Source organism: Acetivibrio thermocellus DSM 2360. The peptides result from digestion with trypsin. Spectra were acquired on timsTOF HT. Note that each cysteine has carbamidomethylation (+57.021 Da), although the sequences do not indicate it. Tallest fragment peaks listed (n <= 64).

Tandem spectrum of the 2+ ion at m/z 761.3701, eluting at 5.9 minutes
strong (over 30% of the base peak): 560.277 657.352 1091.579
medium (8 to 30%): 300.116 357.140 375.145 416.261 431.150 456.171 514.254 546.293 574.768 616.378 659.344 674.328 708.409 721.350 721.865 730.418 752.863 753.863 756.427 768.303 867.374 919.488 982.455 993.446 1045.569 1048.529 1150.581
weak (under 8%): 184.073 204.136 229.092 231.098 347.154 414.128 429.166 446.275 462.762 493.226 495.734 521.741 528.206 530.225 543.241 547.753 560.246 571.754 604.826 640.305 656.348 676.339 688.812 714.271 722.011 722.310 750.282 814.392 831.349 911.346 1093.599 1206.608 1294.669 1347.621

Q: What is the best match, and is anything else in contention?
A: NNSDPTYNSILQR, 99%

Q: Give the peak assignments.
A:
b2: 229.092
int. SDP: 300.116
b4-NH3: 414.128
y3: 416.261
b4: 431.150
b5: 528.206
y9++: 546.293
y5: 616.378
y6: 730.418
precursor-NH3++: 752.863
y9: 1091.579
y10: 1206.608
b12: 1347.621

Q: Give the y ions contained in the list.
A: y3, y5, y6, y9 and y10.

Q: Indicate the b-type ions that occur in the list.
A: b2, b4, b5 and b12.

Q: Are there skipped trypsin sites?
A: No missed cleavages.